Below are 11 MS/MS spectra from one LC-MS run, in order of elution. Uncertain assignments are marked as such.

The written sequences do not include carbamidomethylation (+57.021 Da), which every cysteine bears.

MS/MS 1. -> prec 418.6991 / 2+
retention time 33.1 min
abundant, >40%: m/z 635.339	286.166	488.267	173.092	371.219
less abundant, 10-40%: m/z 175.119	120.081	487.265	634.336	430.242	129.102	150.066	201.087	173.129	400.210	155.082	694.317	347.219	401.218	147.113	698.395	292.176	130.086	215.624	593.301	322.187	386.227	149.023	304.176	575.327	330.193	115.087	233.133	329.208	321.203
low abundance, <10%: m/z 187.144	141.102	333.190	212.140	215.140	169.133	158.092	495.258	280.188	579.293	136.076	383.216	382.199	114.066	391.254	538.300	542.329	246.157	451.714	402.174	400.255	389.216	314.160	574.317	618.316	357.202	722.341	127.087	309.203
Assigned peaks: a2 (115.087), y1-17 (158.092), y1 (175.119), y3 (389.216), y4 (579.293), y5 (694.317)
ID: AADW[Trp->Kynurenin]VDR
Confidence: low, 40%

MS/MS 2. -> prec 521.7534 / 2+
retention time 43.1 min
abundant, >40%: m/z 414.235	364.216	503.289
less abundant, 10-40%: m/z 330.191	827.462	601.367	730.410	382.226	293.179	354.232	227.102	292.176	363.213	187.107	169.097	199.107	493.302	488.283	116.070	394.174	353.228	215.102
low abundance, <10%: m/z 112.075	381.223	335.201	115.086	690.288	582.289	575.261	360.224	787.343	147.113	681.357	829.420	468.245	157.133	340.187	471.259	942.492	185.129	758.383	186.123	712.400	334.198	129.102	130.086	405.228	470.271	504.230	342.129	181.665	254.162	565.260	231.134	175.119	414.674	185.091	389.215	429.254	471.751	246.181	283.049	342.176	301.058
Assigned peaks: a2 (157.133), y1 (175.119), b2 (185.129), y7^2+ (394.174), b5 (468.245), y5 (575.261), y6 (690.288), y7 (787.343)
ID: AIAPN[Deamidated]GPMDR
Confidence: low, 60%

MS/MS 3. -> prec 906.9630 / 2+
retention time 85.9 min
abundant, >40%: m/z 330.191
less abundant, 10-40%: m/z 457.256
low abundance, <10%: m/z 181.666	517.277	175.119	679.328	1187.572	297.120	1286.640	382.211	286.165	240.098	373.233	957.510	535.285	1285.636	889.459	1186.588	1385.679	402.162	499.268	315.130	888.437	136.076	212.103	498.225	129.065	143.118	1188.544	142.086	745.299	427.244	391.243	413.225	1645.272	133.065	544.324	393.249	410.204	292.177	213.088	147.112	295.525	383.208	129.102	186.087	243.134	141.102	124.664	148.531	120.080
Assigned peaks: y1 (175.119), b2-18 (240.098), b3-18 (297.120), b3 (315.130), b4-18 (410.204), y5 (544.324), y9 (957.510), y11 (1187.572), y12 (1286.640), y13 (1385.679)
ID: EQGIVVN[Deamidated]DAVNEQVAAR
Confidence: moderate, 80%

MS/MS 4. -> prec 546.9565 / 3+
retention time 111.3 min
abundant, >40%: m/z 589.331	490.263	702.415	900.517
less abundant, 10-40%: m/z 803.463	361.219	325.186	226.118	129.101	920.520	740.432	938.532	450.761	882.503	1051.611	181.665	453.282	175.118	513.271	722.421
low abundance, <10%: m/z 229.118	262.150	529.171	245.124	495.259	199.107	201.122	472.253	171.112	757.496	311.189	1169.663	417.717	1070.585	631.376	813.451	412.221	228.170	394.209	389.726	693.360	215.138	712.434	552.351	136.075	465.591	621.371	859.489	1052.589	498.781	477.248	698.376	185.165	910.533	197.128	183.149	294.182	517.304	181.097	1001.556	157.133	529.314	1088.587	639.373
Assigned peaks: y1 (175.118), a2 (215.138), y8-17^2+ (490.263), y8^2+ (498.781), y5 (631.376), y12^2+ (698.376), y7 (859.489)
ID: ELVENGHDITLIER at M+1
Confidence: low, 55%

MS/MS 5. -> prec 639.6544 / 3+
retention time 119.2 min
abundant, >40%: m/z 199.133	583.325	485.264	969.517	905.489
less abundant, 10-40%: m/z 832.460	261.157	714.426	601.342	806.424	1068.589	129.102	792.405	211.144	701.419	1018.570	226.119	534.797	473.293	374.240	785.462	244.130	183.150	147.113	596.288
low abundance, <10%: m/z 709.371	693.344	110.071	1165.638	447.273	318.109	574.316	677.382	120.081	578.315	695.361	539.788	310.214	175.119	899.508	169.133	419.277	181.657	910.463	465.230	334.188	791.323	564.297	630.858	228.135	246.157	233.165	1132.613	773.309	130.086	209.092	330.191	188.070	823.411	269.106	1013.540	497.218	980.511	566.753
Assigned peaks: y1 (175.119), y2 (246.157), b2 (318.109), y5 (601.342), y6 (714.426), b7-18 (773.309), y7 (785.462), b7 (791.323), y8 (899.508), y9 (1013.540)
ID: W[Oxidation]DATATELNNALQNLAR
Confidence: low, 40%

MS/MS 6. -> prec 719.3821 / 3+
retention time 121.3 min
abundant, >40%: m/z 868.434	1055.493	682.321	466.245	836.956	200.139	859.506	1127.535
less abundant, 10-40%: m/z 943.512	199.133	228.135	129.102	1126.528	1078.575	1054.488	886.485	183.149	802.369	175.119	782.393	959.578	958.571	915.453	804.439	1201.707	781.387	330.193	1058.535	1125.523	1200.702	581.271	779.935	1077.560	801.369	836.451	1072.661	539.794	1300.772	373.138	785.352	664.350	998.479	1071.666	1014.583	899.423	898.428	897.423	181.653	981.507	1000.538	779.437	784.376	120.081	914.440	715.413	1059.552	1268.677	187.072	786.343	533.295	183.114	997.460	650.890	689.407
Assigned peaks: F immonium (120.081), y1 (175.119), b9-18^2+ (466.245), y10^2+ (539.794), y6 (664.350), y8-64 (804.439), y8 (868.434), y9 (981.507), b10-18 (1059.552), b10 (1077.560), y10 (1078.575)
ID: FKVVSETTGQPIGFGM[Oxidation]SVVR at M+1
Confidence: high, 85%

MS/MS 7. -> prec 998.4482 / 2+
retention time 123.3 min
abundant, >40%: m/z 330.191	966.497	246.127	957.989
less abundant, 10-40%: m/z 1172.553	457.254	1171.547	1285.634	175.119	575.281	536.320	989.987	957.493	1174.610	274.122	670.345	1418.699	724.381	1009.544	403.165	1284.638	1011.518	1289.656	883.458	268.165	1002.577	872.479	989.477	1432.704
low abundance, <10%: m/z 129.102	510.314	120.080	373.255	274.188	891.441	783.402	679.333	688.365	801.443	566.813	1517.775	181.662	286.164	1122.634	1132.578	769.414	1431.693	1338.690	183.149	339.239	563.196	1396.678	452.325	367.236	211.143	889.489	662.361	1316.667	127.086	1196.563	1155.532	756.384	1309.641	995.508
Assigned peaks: F immonium (120.080), y1 (175.119), a2 (246.127), b2 (274.122), y2 (274.188), y3 (373.255), b3 (403.165), y4 (510.314), b4 (563.196), y5 (670.345), y6 (769.414), y7 (883.458), y8 (1011.518), y9 (1171.547), y9 iso1 (1172.553), y10 (1284.638), y10 iso1 (1285.634), y11 (1431.693), y11 iso1 (1432.704)
ID: CIECFLCQNVCHVVR at M+2
Confidence: very high, 99%

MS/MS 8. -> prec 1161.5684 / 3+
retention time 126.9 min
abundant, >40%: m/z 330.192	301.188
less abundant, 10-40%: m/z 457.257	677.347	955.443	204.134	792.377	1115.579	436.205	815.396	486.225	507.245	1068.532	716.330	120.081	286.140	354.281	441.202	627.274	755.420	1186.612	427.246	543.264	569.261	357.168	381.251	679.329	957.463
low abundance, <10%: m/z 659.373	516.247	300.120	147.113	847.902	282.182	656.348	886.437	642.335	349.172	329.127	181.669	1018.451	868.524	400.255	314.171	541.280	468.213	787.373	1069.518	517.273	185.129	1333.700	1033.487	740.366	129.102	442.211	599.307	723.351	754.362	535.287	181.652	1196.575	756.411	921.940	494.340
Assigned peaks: F immonium (120.081), y1-18 (129.102), y1 (147.113), internal-PAL (282.182), internal-DGL (286.140), internal-PSD (300.120), internal-CPA (329.127), y3 (349.172), b3-18 (357.168), internal-PALV (381.251), y4 (436.205), internal-CPAL (442.211), internal-PALVL (494.340), y5 (507.245), b5 (543.264), internal-PSDAQQ (627.274), b6 (656.348), y7 (677.347), b7 (755.420), y8 (792.377), y16^2+ (847.902), y9 (955.443), y10 (1068.532), y11 (1196.575)
ID: ITCPALVLNAEADTGIFPSDAQQIYDGLASSDK at M+2
Confidence: high, 90%

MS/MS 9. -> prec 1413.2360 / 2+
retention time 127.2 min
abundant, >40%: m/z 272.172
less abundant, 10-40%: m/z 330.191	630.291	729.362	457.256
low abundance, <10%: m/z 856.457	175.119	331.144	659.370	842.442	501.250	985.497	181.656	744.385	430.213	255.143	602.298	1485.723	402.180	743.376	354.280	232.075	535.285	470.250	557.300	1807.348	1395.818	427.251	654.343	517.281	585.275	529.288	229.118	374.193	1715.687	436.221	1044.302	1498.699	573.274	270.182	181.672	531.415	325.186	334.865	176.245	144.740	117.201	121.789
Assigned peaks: y1 (175.119), b2 (229.118), internal-AC (232.075), y2-17 (255.143), internal-GLV (270.182), y2 (272.172), internal-VQP (325.186), internal-CGL (331.144), internal-IACG (402.180), internal-CGLV (430.213), y5 (557.300), b5 (573.274), a6 (602.298), b6 (630.291), b7 (743.376), b7 iso1 (744.385), b8 (842.442), y8 (856.457), y9 (985.497)
ID: IDIACGLVVQPQVAFLDEPTTGLDPR at M+1
Confidence: high, 90%

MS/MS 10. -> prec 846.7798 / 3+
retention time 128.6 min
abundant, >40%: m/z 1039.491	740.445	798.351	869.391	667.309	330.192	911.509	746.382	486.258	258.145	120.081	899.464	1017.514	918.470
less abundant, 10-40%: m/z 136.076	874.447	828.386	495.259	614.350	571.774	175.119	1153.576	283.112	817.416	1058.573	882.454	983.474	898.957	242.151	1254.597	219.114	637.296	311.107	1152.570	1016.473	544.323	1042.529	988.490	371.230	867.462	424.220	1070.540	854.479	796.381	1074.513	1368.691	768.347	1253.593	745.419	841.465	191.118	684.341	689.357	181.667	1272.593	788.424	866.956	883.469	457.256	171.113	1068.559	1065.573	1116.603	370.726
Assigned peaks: F immonium (120.081), Y immonium (136.076), y1 (175.119), b3 (242.151), y7^2+ (370.726), y7^2+ iso1 (371.230), y5 (544.323), y7 (740.445), y8 (854.479), y9 (911.509), y10 (1058.573)
ID: AGLAYGTVLALNGDYFGNPVNLAAR at M+1
Confidence: high, 90%

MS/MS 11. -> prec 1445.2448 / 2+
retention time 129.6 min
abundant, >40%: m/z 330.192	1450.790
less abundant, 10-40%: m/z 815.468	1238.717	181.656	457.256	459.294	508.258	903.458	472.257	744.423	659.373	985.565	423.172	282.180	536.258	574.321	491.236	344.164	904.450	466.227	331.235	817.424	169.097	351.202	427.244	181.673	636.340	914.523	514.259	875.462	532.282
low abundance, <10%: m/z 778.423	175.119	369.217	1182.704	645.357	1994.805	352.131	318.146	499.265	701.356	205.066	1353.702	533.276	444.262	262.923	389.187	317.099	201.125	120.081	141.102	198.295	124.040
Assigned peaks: F immonium (120.081), y2-17 (201.125), internal-PAL (282.180), b3 (318.146), y3 (331.235), internal-GM[Oxidation]F (352.131), internal-GM[Oxidation]FA (423.172), y5 (459.294), internal-PDGPV (466.227), b5-64 (472.257), a5 (508.258), b5 (536.258), y6 (574.321), internal-PALSYL (645.357), y8 (744.423), y9 (815.468), b8 (817.424), b9 (904.450), y10 (914.523), y11 (985.565), y14 (1238.717), y16 (1450.790)
ID: LGM[Oxidation]FAPALSYLEEPDGPVAVAAVDGALAK at M+1
Confidence: high, 90%

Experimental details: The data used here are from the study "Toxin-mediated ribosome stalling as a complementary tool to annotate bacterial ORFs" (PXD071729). The specimen is from Mycobacterium tuberculosis H37Rv. Proteins were subjected to digestion with trypsin. The instrument was Orbitrap Eclipse.